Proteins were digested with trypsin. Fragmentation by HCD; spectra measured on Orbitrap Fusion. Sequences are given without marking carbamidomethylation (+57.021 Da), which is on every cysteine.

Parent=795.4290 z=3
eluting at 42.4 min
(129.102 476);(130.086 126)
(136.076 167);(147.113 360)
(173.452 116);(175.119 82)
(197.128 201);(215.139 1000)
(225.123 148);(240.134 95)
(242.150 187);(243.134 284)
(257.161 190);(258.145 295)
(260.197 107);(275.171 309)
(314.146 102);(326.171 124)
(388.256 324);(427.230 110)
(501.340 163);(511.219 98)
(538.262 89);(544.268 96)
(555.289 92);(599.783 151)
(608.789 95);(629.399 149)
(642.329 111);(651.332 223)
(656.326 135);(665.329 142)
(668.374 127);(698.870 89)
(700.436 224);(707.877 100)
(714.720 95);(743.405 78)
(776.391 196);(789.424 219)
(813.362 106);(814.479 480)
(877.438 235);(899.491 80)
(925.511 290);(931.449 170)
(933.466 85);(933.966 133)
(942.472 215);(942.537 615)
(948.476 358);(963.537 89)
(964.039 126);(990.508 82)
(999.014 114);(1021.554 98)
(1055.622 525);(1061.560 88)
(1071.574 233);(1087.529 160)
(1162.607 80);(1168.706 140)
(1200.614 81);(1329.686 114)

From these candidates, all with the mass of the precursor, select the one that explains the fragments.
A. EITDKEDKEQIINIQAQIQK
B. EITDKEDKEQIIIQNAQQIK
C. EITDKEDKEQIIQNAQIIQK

C (EITDKEDKEQIIQNAQIIQK). In terms of matched b and y ions, the counts are 13 for A, 13 for B and 18 for C.

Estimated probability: 0.98
Fragment ions:
* 147.113 = y1
* 275.171 = y2
* 388.256 = y3
* 501.340 = y4
* 629.399 = y5
* 700.436 = y6
* 814.479 = y7
* 942.537 = y8
* 1055.622 = y9
* 1168.706 = y10
* 899.491 = y15^2+
* 963.537 = y16^2+
* 1071.574 = y18^2+
* 714.720 = y18^3+
* 243.134 = b2
* 608.789 = b10^2+
* 665.329 = b11^2+
* 942.472 = b16^2+
* 999.014 = b17^2+
* 129.102 = y1-H2O
* 130.086 = y1-NH3
* 257.161 = y2-H2O
* 258.145 = y2-NH3
* 925.511 = y8-NH3
* 225.123 = b2-H2O
* 326.171 = b3-H2O
* 813.362 = b7-H2O
* 599.783 = b10-H2O^2+
* 656.326 = b11-H2O^2+
* 933.466 = b16-H2O^2+
* 933.966 = b16-NH3^2+
* 990.508 = b17-NH3^2+
* 215.139 = a2
* 789.424 = parent-H2O^3+
* 242.150 = internal QI
* 314.146 = internal QNA
* 427.230 = internal IQNA
* 964.039 = y16^2+ iso1